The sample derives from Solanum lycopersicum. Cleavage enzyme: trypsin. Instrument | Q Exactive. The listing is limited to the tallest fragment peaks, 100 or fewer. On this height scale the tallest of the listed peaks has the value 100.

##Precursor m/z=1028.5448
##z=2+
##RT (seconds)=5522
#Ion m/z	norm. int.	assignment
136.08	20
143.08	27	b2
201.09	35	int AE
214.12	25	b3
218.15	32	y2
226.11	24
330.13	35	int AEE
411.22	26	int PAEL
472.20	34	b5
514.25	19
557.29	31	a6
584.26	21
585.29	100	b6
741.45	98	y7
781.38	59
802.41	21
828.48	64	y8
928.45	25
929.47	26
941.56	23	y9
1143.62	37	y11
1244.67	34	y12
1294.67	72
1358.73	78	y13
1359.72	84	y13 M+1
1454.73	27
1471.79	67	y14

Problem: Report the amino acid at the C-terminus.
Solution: The residue is lysine (K).

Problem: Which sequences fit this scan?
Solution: AAAEELLNTSDLSPAELLAK
Est. probability: 99%
Other candidates: none close

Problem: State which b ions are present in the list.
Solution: b2, b3, b5 and b6.

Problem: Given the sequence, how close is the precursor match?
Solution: The m/z should be 1028.5441 in theory, so the error is +0.7 ppm.